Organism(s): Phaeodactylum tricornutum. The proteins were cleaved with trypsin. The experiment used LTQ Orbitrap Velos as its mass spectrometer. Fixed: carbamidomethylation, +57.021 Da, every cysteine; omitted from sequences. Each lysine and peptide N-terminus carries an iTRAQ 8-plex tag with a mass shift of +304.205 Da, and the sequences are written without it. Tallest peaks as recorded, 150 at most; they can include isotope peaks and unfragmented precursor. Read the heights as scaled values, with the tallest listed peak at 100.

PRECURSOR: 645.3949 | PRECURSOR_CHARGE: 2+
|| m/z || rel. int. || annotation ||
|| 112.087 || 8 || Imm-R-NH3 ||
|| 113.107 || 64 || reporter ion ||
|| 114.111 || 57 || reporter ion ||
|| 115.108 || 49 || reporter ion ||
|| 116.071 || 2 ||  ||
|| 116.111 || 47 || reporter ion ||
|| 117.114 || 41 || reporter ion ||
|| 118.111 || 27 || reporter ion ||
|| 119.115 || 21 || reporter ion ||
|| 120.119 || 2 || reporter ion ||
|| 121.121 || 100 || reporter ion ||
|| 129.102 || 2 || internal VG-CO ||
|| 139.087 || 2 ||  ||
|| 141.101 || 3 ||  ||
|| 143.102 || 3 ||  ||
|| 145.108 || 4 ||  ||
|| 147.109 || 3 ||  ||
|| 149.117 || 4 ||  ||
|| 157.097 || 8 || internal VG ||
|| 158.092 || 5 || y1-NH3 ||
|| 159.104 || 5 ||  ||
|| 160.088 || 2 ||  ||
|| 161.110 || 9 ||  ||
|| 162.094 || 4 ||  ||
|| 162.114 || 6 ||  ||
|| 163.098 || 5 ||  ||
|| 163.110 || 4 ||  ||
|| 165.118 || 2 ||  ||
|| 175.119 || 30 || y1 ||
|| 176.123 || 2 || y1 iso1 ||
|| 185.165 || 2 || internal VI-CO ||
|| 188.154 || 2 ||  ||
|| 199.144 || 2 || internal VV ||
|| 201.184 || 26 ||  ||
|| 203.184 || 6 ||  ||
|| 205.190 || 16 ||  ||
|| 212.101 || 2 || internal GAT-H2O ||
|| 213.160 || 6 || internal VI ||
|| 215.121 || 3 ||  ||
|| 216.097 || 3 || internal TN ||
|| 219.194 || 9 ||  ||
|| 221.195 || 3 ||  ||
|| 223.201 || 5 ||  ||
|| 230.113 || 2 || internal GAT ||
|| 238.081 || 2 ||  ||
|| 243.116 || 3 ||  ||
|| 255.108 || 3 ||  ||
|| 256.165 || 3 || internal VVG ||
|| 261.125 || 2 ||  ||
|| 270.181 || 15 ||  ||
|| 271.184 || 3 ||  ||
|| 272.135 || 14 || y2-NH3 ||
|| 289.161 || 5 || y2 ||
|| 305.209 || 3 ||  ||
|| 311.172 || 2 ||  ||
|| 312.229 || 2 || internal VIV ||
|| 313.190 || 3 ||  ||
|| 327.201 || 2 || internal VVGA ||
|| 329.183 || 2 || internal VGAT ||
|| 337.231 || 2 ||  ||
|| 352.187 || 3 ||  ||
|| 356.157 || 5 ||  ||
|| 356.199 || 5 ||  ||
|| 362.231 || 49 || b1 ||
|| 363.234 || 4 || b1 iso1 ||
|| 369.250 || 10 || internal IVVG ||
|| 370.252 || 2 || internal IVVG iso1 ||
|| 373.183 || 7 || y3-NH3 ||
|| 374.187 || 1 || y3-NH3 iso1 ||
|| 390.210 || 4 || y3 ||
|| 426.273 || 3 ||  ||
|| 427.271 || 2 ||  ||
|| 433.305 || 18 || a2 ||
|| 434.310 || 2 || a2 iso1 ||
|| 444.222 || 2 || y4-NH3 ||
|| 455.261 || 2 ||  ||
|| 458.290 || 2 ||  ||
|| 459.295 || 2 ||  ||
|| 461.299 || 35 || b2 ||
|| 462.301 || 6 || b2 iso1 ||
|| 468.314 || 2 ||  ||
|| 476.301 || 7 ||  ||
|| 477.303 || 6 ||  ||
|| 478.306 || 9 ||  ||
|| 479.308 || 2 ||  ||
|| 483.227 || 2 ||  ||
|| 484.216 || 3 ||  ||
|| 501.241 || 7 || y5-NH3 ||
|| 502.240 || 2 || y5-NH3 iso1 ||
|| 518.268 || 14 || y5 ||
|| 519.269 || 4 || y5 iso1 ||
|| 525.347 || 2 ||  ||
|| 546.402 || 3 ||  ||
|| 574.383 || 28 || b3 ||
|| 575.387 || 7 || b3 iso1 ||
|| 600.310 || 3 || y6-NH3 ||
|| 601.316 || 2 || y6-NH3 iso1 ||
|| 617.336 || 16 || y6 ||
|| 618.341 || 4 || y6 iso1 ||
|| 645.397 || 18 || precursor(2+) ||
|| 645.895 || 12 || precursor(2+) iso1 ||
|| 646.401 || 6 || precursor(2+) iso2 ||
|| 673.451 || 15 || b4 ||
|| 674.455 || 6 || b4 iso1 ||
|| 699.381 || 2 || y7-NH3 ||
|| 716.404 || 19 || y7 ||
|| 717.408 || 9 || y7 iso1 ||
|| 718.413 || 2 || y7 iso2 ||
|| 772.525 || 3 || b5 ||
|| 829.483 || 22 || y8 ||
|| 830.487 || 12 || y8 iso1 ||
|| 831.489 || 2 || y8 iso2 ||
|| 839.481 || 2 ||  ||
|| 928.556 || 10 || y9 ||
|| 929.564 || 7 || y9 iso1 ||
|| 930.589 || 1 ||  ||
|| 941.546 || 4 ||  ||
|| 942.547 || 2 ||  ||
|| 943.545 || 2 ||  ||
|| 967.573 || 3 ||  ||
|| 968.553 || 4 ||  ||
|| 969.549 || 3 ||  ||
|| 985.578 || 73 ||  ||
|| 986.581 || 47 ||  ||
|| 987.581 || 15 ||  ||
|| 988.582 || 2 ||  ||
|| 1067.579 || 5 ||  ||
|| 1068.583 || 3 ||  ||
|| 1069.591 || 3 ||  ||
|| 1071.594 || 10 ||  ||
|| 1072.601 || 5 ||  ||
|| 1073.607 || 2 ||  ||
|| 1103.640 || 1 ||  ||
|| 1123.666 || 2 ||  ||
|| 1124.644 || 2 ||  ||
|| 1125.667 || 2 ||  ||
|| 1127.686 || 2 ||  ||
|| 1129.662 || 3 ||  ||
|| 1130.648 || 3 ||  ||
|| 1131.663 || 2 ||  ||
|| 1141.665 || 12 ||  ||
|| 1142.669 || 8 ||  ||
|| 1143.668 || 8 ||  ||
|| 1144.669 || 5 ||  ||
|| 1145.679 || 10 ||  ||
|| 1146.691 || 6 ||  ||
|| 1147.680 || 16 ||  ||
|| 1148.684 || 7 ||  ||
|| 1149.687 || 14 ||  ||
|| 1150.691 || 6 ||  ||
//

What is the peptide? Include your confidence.
GVIVVGATNR
Estimated probability: 99%
Other contenders: n/a

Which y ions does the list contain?
y1, y2, y3, y5, y6, y7, y8 and y9.